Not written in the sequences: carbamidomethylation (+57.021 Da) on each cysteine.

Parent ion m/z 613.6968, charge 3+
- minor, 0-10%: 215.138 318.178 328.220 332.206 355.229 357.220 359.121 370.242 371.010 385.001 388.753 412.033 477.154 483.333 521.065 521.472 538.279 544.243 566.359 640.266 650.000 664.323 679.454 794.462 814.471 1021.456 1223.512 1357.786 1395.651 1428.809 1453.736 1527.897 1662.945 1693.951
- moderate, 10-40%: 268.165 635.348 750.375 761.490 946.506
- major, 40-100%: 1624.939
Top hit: TLPVALGKIPVDPYVTR
How sure: 0.90
Formula: C86H143N21O23; Matched intensity: 61%; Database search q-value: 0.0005; Protein: Small ribosomal subunit protein mS29 (RSM23, Q01163); Organism: Saccharomyces cerevisiae; Precursor neutral mass: 1838.069 Da; Residues whose order the peaks leave open: T1-L2, L6-I9, P10-V11, P13-R17
Interpreted peaks:
y(5): 635.35
y(5)++: 318.18
y(6): 750.38
y(8): 946.51
y(12): 1357.79
y(13): 1428.81
y(14): 1527.90
y(15): 1624.94
b(2): 215.14
y(3)-H2O: 357.22
int. PVA: 268.17
int. ALGK: 370.24

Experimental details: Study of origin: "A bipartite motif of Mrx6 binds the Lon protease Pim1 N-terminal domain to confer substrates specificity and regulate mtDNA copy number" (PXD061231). The sample comes from Saccharomyces cerevisiae. Sample details: material: mitochondria. Enzymatic digestion was performed using trypsin. What were the spectra measured on? impact II. The software merged each recognised isotope cluster into one peak at charge 1.